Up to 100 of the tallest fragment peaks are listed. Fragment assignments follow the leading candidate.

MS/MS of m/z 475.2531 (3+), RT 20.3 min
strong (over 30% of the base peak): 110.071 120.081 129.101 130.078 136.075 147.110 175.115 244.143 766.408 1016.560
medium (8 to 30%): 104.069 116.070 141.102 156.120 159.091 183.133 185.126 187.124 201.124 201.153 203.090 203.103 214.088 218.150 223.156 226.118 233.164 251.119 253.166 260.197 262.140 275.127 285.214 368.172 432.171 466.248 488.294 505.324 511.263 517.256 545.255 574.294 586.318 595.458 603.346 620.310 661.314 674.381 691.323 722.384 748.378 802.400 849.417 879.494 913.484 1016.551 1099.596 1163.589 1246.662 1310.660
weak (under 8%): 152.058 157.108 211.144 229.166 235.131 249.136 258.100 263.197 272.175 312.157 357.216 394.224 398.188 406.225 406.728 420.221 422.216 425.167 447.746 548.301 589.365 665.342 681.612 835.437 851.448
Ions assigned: 260.197: y2 +LK; 603.346: y5 +QTN; 766.408: y6 +Y; 879.494: y7 +I; 1016.551: y8 +H; 1163.589: y9 +M(+15.99); 1310.660: y10 +F; 545.255: b4; 129.101: y1-H2O; 357.216: y3-NH3; 586.318: y5-NH3; 1099.596: y9-CH4SO; 1246.662: y10-CH4SO; 233.164: a2; 517.256: a4; 398.188: internal-M(+15.99)HI; 432.171: internal-FM(+15.99)H; 110.071: immonium H; 120.081: immonium F; 136.075: immonium Y
Shortlist:
1) LFM(+15.99)HIYQTNLK (confidence 0.99)
PTMs: oxidation on M3; Mass error: +3.2 ppm; Explained intensity: 40%; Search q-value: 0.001; Observed mass: 1422.737 Da

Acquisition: Peptides were produced with trypsin as the protease.